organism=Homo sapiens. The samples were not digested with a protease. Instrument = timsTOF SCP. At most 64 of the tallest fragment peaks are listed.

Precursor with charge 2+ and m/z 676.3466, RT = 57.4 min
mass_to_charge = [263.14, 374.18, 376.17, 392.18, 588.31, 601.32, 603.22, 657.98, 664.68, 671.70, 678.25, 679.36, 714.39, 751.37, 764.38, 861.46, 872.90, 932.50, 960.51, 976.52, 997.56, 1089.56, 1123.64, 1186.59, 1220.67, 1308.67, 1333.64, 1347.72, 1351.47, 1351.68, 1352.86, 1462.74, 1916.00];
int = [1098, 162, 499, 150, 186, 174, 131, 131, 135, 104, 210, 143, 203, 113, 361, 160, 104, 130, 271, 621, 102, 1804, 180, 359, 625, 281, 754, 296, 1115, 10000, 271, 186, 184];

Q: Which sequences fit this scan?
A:
  MPFPKYPVEPF - 0.99

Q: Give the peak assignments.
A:
y(2)	263.14
y(3)	392.18
y(5)	588.31
y(6)	751.37
y(8)	976.52
y(10)	1220.67
b(3)	376.17
b(5)	601.32
b(6)	764.38
b(7)	861.46
b(8)	960.51
b(9)	1089.56
b(10)	1186.59
y(3)-H2O	374.18
p	1351.68
int PKYPVE	714.39

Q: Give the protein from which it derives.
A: Beta-casein (CSN2, P02666, Bos taurus), residues 124 to 134.